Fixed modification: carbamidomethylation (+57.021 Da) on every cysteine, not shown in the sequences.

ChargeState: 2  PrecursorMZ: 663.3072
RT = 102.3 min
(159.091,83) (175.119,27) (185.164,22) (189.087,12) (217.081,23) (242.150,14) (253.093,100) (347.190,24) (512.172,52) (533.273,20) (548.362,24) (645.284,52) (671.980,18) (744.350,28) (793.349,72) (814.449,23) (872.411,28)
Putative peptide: HDSGDPLAWAEK
Reliability: probable
Mass error: -3.7 ppm; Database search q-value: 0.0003; Source protein: Nicotinate phosphoribosyltransferase 1 (pncB1, Q9HUP4); Organism: Pseudomonas aeruginosa; Order not shown by the fragments: H1-D2, S3-D5, P6-A8, A10-K12
Fragment ions:
(159.091,83) [Imm-W] (175.119,27) [?] (185.164,22) [?] (189.087,12) [?] (217.081,23) [?] (242.150,14) [?] (253.093,100) [b2] (347.190,24) [y3] (512.172,52) [b5] (533.273,20) [y4] (548.362,24) [?] (645.284,52) [?] (671.980,18) [?] (744.350,28) [?] (793.349,72) [b8] (814.449,23) [y7] (872.411,28) [?]

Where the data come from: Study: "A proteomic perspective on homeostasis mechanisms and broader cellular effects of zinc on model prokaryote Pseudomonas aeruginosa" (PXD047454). Sample: Pseudomonas aeruginosa PAO1. Recorded for this sample: material: cells; medium: M9 minimal medium; time: 16 h (mid-log phase). Protein digestion was performed with trypsin. Tandem mass spectra were obtained on Q Exactive.